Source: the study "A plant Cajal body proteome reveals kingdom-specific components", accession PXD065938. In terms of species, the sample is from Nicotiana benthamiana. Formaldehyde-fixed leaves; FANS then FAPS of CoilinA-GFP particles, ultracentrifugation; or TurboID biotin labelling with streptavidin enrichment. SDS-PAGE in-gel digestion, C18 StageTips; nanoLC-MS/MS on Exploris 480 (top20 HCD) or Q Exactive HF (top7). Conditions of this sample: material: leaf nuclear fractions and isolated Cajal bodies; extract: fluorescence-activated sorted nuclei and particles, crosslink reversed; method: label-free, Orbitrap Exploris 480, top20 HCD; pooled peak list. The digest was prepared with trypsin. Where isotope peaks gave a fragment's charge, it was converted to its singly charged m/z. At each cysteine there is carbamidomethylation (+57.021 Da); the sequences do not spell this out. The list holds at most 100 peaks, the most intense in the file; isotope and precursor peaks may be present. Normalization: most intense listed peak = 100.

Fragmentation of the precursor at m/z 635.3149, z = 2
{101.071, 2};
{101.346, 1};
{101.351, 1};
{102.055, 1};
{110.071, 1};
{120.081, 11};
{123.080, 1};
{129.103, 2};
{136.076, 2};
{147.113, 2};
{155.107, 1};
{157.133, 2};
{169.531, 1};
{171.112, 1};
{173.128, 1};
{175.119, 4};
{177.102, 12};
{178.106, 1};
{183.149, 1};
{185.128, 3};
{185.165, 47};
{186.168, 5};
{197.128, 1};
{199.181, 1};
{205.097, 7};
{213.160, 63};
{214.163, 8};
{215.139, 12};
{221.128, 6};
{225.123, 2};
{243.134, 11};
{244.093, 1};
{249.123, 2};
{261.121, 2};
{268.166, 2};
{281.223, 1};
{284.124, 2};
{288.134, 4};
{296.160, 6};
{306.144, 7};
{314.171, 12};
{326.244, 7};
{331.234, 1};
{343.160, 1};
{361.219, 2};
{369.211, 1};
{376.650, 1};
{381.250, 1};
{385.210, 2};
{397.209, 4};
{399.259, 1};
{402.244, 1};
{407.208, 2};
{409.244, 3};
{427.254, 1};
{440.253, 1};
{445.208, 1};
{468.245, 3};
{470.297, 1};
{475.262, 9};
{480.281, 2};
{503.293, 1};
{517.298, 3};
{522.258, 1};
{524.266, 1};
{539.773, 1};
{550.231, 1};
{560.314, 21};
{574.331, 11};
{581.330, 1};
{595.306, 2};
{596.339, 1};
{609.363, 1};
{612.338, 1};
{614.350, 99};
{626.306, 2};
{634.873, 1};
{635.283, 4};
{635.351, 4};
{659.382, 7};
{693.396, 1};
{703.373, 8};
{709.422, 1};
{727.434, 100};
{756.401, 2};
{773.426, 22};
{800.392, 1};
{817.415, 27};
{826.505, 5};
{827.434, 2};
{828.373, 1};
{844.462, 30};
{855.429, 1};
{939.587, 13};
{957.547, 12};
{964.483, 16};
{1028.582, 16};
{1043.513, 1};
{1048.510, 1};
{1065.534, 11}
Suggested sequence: GFTFNEVNSVR
Confidence in the match: high, 99%
Competing matches: -
PTMs: none; Formula: C56H84N16O18; Calculated monoisotopic mass: 1268.6149 Da; Matched intensity: 19%; Backbone bonds with an ion: 8 of 10; Observed mass: 1268.615 Da; Residues whose order the peaks leave open: G1-F2, S9-V10
Peaks accounted for:
m/z 175.119: y1 +R
m/z 361.219: y3 +SV
m/z 475.262: y4 +N
m/z 574.331: y5 +V
m/z 703.373: y6 +E
m/z 817.415: y7 +N
m/z 964.483: y8 +F
m/z 1065.534: y9 +T
m/z 205.097: b2 +GF
m/z 306.144: b3 +T
m/z 800.392: y7-NH3
m/z 1048.510: y9-NH3
m/z 524.266: y9-H2O²⁺
m/z 288.134: b3-H2O
m/z 550.231: b5-NH3
m/z 177.102: a2
m/z 626.306: p-H2O²⁺
m/z 102.055: E immonium
m/z 120.081: F immonium
m/z 178.106: a2 iso1